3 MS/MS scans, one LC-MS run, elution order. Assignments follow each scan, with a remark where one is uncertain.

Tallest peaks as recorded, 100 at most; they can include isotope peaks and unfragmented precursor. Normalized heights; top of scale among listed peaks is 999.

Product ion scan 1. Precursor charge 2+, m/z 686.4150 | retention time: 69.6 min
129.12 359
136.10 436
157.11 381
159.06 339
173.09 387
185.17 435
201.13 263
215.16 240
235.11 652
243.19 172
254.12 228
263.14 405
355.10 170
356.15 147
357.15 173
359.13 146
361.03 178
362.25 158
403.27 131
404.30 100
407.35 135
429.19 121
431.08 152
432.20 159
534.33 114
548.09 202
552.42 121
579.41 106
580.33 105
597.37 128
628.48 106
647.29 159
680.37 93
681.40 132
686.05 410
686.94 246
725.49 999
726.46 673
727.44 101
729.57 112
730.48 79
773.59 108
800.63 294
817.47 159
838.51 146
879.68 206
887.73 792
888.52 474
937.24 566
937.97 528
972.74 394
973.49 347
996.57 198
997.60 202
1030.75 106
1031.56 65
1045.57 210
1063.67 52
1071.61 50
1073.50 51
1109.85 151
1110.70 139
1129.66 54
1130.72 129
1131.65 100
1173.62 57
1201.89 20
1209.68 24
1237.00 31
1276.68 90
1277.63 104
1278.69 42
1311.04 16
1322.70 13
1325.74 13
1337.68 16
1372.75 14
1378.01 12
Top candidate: YVISAIPPVLTAK
ID confidence: 70%
Not ruled out: none
Peak assignments:
129.12	y1-H2O
201.13	y2-NH3
235.11	a2
263.14	b2
432.20	y4
534.33	b5
628.48	y6
647.29	b6
725.49	y7
838.51	y8
996.57	y10
1109.85	y11

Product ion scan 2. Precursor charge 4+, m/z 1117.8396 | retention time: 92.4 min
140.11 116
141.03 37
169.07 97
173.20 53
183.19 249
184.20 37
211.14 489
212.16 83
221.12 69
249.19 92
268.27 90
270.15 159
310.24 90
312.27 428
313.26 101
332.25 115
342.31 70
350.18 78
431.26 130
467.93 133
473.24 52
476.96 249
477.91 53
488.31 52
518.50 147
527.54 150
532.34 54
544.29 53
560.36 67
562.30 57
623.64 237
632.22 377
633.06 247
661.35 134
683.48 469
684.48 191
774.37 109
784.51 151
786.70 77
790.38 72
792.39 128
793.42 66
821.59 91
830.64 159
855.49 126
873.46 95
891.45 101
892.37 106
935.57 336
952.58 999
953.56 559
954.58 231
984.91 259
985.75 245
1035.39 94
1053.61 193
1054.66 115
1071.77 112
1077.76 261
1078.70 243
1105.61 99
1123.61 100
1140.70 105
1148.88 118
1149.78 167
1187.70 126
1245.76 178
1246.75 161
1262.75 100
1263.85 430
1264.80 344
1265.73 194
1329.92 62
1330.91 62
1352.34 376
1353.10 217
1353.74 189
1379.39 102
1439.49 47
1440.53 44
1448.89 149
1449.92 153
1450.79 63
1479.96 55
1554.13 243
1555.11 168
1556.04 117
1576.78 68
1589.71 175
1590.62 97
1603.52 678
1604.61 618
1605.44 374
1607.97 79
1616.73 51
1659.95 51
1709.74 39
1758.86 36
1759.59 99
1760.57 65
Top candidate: unidentified

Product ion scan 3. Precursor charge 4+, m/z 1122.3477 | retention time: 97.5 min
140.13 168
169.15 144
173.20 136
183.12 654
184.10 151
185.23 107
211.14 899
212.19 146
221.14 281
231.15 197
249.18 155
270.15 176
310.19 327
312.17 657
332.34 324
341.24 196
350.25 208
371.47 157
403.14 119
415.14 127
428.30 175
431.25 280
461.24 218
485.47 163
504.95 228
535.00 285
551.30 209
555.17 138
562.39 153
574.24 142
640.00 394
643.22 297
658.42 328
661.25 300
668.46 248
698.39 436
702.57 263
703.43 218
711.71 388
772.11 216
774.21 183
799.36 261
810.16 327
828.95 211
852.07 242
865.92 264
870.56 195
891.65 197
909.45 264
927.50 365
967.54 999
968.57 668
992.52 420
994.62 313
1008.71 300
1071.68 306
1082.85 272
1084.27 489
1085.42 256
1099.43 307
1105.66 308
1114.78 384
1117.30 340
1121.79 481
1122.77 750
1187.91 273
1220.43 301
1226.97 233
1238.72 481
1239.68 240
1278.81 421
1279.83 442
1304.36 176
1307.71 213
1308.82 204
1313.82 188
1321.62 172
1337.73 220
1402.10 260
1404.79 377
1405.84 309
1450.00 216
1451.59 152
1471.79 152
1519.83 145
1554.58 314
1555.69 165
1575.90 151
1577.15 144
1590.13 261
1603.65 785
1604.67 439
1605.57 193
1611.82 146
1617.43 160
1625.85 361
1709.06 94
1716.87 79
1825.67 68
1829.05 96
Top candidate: unknown

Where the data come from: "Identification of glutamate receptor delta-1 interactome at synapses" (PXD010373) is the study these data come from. Source organism: Mus musculus. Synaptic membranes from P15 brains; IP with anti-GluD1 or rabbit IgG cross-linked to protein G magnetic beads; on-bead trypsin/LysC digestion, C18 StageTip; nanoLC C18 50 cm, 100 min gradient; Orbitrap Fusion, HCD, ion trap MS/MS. Experimental condition: strain: Swiss; material: brain synaptic membrane fraction; time: postnatal day 15; extract: immunoprecipitation, on-bead tryptic digest. The proteins were cleaved with trypsin. Acquisition: HCD on Orbitrap Fusion Lumos. The fragment scans are low resolution (about ±0.5 m/z).